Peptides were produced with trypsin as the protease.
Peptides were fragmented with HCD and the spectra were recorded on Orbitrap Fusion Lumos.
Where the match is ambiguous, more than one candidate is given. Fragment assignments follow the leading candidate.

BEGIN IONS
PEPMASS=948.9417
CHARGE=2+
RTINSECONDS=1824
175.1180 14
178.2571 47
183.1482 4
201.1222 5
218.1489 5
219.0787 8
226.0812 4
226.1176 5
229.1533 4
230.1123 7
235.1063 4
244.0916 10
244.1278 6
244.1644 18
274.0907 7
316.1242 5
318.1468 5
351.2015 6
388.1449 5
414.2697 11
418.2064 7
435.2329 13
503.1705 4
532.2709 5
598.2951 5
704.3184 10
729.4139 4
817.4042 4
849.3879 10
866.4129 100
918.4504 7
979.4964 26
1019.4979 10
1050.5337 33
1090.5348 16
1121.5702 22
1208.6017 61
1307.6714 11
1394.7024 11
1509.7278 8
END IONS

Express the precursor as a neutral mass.
1895.869 Da [(m/z − 1.00728) × 2].

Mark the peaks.
y1 +R 175.1180
y3 +PY 435.2329
y4 +Y 598.2951
y7 +PGN 866.4129
y8 +L 979.4964
y9 +A 1050.5337
y10 +A 1121.5702
y11 +S 1208.6017
y12 +V 1307.6714
y13 +S 1394.7024
y14 +D 1509.7278
b4 388.1449
b5 +D 503.1705
y3-NH3 418.2064
y7-NH3 849.3879
int(NE-H2O) 226.0812
int(SAA) 230.1123
int(NE) 244.0916

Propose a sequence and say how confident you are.
GSNEDSVSAALPGNYPYR (confident)

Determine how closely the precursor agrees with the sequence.
The error is +2.0 ppm, given a calculated m/z of 948.9398.

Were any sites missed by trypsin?
Zero missed sites.

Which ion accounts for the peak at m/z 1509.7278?
The signal at m/z 1509.7278 corresponds to y14, namely the last 14 residues (DSVSAALPGNYPYR), charge 1+.

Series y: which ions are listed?
y1, y3, y4, y7, y8, y9, y10, y11, y12, y13 and y14.